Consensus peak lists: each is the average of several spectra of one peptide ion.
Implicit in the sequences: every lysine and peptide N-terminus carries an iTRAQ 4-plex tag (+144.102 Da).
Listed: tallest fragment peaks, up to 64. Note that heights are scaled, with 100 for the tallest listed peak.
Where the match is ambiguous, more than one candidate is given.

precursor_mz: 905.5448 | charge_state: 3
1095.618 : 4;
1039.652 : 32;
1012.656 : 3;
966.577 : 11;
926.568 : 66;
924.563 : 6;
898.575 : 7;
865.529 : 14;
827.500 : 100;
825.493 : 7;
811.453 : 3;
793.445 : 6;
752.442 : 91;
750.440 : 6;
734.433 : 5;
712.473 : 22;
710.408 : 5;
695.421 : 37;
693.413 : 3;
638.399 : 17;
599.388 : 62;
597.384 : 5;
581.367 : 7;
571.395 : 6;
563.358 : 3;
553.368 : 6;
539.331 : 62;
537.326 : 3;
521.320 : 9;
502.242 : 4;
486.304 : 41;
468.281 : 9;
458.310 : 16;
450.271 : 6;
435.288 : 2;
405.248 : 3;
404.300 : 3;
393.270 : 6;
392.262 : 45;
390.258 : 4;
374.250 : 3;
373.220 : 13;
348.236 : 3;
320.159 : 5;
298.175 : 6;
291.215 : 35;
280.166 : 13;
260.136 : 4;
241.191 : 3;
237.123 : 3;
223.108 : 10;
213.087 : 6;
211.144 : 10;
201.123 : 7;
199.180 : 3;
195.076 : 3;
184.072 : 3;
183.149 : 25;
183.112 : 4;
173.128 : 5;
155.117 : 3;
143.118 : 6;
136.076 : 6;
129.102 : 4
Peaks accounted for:
b6	827.500
y6	752.442
b7	926.568
y3	539.331
b4	599.388
y2	392.262
b3	486.304
y5	695.421
y1	291.215
b8	1039.652
internal IP-CO	183.149
b5	712.473
y4	638.399
a3	458.310
y7	865.529
internal PLS-H2O	280.166
b2	373.220
y8	966.577
internal IP	211.144
y3-H2O	521.320
internal PLSLG	468.281
internal PLSLGI	581.367
internal LS	201.123
a7	898.575
internal PLS	298.175
a4	571.395
y2 iso1	393.270
internal LS-CO	173.128
y6-H2O	734.433
internal LS-H2O	183.112
b1	260.136
y9	1095.618
y2-H2O	374.250
What it could be:
* DLLLLDVIPLSLGIETLGGVFTK (very high)
Molecular formula: C122[13C]6H216N26[15N]2O35; Explained intensity: 86%; Bonds covered: 17 of 22; Order taken from the database: P9-I14

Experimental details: The sample originates from Plasmodium falciparum. The fragmentation method was HCD.